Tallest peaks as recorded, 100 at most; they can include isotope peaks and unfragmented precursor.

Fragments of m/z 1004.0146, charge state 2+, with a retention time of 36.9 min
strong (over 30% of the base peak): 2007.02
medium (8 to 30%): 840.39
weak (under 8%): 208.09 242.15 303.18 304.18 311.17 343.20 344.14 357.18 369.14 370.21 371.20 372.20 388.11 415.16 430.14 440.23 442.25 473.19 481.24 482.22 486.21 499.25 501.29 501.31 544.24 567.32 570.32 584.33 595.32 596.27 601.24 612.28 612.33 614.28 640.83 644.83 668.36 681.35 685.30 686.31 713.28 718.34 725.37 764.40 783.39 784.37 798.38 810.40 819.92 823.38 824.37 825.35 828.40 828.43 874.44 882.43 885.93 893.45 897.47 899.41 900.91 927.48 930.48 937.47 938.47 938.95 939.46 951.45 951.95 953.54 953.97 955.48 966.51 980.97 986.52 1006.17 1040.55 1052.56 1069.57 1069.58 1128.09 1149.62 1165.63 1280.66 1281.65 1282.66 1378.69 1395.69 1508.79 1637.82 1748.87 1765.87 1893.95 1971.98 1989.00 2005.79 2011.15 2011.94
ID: LQQELDDLLVDLDH(+57.02)QR 0.60; LQQELDDLLVDLD(+57.02)HQR 0.10; something else 0.30
Ion assignments for the first candidate: 242.15 -> b2 | 303.18 -> y2 | 370.21 -> b3 | 371.20 -> internal QEL | 473.19 -> internal ELDD | 481.24 -> b4-H2O | 482.22 -> b4-NH3 | 499.25 -> b4 | 612.28 -> y4 | 612.33 -> b5 | 640.83 -> y10++ | 725.37 -> y5 | 810.40 -> y13-H2O++ | 823.38 -> y6-NH3 | 824.37 -> y6-NH3 isotope | 825.35 -> b7-NH3 | 840.39 -> y6 | 874.44 -> y14-H2O++ | 927.48 -> a8 | 937.47 -> b8-H2O | 938.47 -> y15-H2O++ | 938.95 -> y15-NH3++ | 939.46 -> y7 | 955.48 -> b8 | 1052.56 -> y8 | 1149.62 -> b10-H2O | 1165.63 -> y9 | 1280.66 -> y10 | 1282.66 -> b11 | 1378.69 -> b12-NH3 | 1395.69 -> y11 | 1508.79 -> y12 | 1637.82 -> y13 | 1748.87 -> y14-NH3 | 1765.87 -> y14 | 1893.95 -> y15 | 2007.02 -> precursor

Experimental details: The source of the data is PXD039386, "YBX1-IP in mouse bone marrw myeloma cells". The sample was sourced from Mus musculus. Recorded for this sample: material: bone marrow myeloma cells; treatment: immunoprecipitation with anti-YBX1 antibody; extract: YBX1 immunoprecipitate, in-gel trypsin digest. The peptides result from digestion with trypsin. The instrument was Q Exactive HF, and the fragmentation method was CID.